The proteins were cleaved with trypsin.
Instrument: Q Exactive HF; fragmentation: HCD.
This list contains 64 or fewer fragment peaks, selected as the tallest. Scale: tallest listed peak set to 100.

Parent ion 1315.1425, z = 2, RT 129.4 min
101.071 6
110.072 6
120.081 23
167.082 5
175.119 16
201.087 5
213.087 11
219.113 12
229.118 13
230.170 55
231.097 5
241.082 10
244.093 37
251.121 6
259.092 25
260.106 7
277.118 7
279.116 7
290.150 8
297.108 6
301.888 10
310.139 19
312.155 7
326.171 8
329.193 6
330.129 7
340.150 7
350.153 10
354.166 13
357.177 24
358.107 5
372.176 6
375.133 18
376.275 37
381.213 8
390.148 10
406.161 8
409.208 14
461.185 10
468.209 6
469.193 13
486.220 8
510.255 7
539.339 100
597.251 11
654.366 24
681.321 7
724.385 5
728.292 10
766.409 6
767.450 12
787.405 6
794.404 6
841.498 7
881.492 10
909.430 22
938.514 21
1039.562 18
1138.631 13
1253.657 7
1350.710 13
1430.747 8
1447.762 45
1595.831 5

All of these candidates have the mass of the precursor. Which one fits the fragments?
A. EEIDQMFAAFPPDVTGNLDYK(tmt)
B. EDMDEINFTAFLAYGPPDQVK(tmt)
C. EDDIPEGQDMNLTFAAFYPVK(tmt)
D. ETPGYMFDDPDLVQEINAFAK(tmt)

Chosen: A (EEIDQMFAAFPPDVTGNLDYK(tmt)). Match counts for b and y ions: 14 for A, 1 for B, 1 for C and 2 for D.

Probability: 99%
Marked peaks:
- 101.071: immonium Q
- 120.081: immonium F
- 213.087: internal PD
- 219.113: internal FA
- 229.118: internal ID
- 230.170: whole tag
- 231.097: a2
- 241.082: b2-18
- 244.093: internal DQ
- 251.121: internal MF-28
- 259.092: b2
- 260.106: internal QM
- 279.116: internal MF
- 290.150: internal FAA
- 310.139: internal PPD
- 312.155: internal PDV
- 350.153: internal MFA
- 354.166: b3-18
- 357.177: internal IDQ
- 372.176: b3
- 375.133: internal DQM
- 376.275: y1
- 409.208: internal PPDV
- 469.193: b4-18
- 486.220: internal EIDQ
- 510.255: internal PPDVT
- 539.339: y2
- 597.251: b5-18
- 654.366: y3
- 724.385: y11^2
- 728.292: b6-18
- 767.450: y4
- 881.492: y5
- 938.514: y6
- 1039.562: y7
- 1138.631: y8
- 1253.657: y9
- 1350.710: y10
- 1430.747: y11-17
- 1447.762: y11